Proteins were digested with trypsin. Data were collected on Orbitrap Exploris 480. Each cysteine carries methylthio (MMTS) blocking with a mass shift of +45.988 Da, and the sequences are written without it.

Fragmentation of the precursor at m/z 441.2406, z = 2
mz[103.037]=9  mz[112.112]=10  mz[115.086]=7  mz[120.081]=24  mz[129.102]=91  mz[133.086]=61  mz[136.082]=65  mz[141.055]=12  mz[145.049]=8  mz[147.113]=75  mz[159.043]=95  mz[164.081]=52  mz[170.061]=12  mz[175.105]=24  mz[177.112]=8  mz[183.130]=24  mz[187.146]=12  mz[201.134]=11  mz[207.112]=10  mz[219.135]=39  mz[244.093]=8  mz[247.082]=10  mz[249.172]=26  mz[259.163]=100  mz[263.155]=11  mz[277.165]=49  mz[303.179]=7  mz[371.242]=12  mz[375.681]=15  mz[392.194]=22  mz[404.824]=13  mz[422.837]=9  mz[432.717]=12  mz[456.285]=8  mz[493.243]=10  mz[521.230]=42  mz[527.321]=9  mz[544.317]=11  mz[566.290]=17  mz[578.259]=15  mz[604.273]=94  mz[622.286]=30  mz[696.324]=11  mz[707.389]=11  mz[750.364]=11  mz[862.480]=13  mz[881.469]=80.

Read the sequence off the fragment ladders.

The precursor at m/z 441.2406, charge 2+, has a neutral mass of 880.467 Da.

From a start of one proton (1.007), the b ions read from the N-terminal end:
b1 164.081: +163.074 = tentatively Y
b2 277.165: +113.084 = L/I
b3 392.194: +115.029 = D
b4 521.230: +129.036 = E
b5 622.286: +101.056 = T
MH+ - H2O - last b ion: 241.18 = a gap consistent with K + L/I

Together the steps give [gap 163.074]LDET[gap 241.18], with each open stretch written as its mass. Leu and Ile weigh the same, so both are written L.

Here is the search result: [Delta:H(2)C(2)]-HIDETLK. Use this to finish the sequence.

- [Delta:H(2)C(2)]-H: calculated 163.075, observed 163.074
- LK: calculated 241.179, observed 241.18
Total: 880.465 Da calculated, 880.467 Da from the precursor.

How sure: probable
Annotation:
* 129.102 = y1-H2O
* 147.113 = y1
* 164.081 = b1
* 249.172 = a2
* 277.165 = b2
* 392.194 = b3
* 493.243 = a4
* 521.230 = b4
* 604.273 = b5-H2O
* 622.286 = b5
* 881.469 = p